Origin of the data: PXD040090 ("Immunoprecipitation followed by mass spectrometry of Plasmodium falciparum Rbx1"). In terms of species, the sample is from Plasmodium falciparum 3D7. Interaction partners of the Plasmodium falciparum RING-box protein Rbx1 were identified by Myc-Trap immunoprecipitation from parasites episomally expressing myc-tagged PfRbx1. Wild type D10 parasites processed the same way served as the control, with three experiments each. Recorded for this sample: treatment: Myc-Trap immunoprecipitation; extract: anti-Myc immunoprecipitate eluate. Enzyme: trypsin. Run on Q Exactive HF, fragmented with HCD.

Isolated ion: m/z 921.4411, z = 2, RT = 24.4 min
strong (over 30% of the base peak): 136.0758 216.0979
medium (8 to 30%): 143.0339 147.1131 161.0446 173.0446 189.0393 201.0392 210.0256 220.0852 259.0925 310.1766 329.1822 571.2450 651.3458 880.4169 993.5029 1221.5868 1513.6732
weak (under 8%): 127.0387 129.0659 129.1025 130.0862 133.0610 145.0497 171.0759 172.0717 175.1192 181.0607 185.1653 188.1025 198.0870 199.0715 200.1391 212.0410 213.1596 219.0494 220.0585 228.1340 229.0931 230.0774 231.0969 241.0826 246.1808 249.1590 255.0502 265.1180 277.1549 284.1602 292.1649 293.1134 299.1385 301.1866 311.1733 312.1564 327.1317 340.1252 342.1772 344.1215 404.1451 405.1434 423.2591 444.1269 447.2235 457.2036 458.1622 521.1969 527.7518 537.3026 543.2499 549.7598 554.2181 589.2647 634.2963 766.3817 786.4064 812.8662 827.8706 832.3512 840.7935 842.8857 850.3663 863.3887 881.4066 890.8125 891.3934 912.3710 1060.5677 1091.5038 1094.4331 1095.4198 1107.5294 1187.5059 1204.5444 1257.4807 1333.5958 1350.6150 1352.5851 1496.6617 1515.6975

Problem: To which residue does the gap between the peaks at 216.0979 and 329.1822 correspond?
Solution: Subtraction gives 113.0843, which matches the residue mass of leucine or isoleucine (L/I) (113.0841).

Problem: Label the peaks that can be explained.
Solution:
147.1131	y1
310.1766	y2
423.2591	y3
537.3026	y4
651.3458	y5
766.3817	y6
880.4169	y7
993.5029	y8
1221.5868	y10
1350.6150	y11
216.0979	b2
329.1822	b3
129.1025	y1-18
130.0862	y1-17
292.1649	y2-18
863.3887	y7-17
1333.5958	y11-17
1496.6617	y12-17
198.0870	b2-18
199.0715	b2-17
311.1733	b3-18
312.1564	b3-17
832.3512	b7-17
188.1025	a2
301.1866	a3
200.1391	NI-28 internal
228.1340	NI internal
229.0931	NN internal
230.0774	ND internal
249.1590	IY-28 internal
265.1180	YE-28 internal
277.1549	IY internal
293.1134	YE internal
342.1772	NNI internal
344.1215	NDN internal
457.2036	NIND internal
458.1622	NDNN internal
521.1969	YENN internal
136.0758	Y immonium

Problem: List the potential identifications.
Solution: TNIYENNINDNNIYK
Certainty: secure, 99%

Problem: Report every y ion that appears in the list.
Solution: y1, y2, y3, y4, y5, y6, y7, y8, y10 and y11.

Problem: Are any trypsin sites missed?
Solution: No missed sites.